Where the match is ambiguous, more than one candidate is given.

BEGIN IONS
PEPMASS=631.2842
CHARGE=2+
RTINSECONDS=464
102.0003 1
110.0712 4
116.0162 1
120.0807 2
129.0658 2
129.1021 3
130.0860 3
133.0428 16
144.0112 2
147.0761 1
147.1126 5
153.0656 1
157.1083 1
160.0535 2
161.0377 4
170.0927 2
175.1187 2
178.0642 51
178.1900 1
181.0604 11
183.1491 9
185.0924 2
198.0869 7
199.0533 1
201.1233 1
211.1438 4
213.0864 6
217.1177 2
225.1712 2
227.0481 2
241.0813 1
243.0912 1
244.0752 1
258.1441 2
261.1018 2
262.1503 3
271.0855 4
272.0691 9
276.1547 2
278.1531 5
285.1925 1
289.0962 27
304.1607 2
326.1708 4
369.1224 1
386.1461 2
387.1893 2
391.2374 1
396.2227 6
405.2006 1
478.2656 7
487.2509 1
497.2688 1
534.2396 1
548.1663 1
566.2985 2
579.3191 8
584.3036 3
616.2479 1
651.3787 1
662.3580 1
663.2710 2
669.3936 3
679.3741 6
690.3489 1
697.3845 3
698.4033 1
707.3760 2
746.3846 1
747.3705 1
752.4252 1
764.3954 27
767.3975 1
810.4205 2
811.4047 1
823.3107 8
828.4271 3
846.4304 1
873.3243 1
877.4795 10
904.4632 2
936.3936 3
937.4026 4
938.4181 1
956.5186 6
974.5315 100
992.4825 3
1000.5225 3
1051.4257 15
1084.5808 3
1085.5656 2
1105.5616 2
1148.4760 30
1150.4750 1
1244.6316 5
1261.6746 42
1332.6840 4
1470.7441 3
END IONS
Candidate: LPDLC(+57.02)EEEEK, very high
Molecular formula: C52H84N12O22S
Calculated mass: 1260.5544 Da
Share of listed intensity explained: 20%
Neutral mass: 1260.554 Da
Annotated peaks:
ion	m/z
y1 +K	147.11
y2 +E	276.15
y3 +E	405.20
y4 +E	534.24
y6 +C(+57.02)E	823.31
y7 +L	936.39
y8 +D	1051.43
y9 +P	1148.48
b2 +LP	211.14
b3 +D	326.17
y1-H2O	129.10
y1-NH3	130.09
y2-H2O	258.14
y3-H2O	387.19
a2	183.15
imm. C(cam)	133.04
y7 isotope	937.40

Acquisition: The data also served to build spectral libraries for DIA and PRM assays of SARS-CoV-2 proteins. Enzymatic digestion was performed using trypsin. Measurements were performed with Orbitrap Fusion Lumos as the instrument.